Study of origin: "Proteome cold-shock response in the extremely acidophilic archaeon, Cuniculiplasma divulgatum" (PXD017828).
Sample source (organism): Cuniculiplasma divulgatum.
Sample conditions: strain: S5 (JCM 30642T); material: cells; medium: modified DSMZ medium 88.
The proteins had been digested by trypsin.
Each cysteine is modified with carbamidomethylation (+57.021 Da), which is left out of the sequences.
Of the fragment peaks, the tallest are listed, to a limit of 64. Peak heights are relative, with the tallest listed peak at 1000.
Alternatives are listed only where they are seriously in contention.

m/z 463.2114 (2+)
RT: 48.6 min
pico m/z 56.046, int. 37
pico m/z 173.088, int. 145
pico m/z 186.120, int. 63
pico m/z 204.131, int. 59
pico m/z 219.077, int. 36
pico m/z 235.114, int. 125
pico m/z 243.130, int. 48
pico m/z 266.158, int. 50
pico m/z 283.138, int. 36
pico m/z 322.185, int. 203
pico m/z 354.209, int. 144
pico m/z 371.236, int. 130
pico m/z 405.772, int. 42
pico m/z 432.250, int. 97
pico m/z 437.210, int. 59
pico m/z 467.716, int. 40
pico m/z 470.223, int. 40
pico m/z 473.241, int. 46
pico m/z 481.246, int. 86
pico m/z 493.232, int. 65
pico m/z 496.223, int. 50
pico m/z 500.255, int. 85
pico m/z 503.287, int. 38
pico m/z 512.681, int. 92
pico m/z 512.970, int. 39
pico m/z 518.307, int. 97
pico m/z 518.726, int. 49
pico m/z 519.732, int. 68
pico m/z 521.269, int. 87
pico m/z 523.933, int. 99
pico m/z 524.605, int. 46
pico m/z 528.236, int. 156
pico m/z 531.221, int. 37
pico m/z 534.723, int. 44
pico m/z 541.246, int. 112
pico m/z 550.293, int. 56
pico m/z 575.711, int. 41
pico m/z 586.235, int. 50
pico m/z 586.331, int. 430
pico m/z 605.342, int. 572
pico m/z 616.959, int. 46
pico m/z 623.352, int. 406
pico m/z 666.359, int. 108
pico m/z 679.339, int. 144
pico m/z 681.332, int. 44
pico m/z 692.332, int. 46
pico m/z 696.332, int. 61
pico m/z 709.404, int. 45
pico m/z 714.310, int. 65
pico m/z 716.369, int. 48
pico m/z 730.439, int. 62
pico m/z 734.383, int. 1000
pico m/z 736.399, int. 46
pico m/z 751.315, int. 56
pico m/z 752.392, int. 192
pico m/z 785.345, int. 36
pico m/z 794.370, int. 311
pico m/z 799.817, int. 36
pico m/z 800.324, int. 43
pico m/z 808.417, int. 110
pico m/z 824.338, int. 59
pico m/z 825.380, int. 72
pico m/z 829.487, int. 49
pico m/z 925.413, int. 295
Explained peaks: y2 (322.19), y3 (437.21), y4 (550.29), y5 (679.34), y6 (794.37), a2 (219.08)
Top hit: MDEIDFR [90%]
Mods: none; Calculated mass: 924.4011 Da; Precursor mass error: +7.7 ppm; Species: Cuniculiplasma divulgatum; Neutral mass: 924.408 Da; Residues the ladder does not order: F6-R7